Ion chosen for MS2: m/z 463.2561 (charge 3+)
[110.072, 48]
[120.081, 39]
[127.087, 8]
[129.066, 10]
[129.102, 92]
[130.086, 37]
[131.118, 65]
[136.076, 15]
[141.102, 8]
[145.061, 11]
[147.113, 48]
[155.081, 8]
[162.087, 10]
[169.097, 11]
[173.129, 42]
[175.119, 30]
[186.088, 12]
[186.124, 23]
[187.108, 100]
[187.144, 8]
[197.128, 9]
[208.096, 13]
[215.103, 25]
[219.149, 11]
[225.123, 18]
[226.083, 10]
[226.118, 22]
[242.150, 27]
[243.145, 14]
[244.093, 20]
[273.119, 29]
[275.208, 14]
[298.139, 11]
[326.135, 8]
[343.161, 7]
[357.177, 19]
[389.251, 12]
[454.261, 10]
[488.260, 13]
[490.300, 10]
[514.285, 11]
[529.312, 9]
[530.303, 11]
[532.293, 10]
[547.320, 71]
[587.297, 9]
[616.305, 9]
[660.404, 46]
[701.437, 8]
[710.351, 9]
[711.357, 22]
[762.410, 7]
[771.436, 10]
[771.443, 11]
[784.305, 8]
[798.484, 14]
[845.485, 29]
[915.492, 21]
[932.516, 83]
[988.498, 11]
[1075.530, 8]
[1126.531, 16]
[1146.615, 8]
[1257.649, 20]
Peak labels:
ion	m/z
y1 +K	147.113
y2 +K	275.208
y3 +N	389.251
y4 +T	490.300
y5 +G	547.320
y6 +L	660.404
y8 +GQ	845.485
y9 +S	932.516
y11 +DV	1146.615
b2 +LQ	242.150
b3 +D	357.177
y1-18	129.102
y1-17	130.086
y5-18	529.312
y7-17	771.436
y9-17	915.492
y12-17	1257.649
b2-17	225.123
b7-18	710.351
int(SGQ)	273.119
int(QDV)	343.161
Matches:
* LQDVSGQLGTNKK	99%
Mods: none | Theoretical neutral mass: 1386.7467 Da | Precursor error: -0.2 ppm | Share of listed intensity explained: 45% | Cleavages seen: 10 of 12 | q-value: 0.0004 | Neutral mass: 1386.746 Da | Order not fixed by the main ion series: L1-Q2, G6-Q7

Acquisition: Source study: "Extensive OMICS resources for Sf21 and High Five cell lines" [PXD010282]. Species in the dataset: Spodoptera frugiperda and Trichoplusia ni. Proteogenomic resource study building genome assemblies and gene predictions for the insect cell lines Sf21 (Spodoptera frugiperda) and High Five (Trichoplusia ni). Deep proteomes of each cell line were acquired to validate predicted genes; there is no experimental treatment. The sample: strain: Sf21; material: cells; extract: tryptic peptides, high pH reversed-phase prefractionated; method: MaxQuant Andromeda peak list, HCD FTMS. Proteins were cut into peptides with trypsin. These are deconvoluted peaks, so an ion of higher charge, the precursor included, can appear at its 1+ m/z.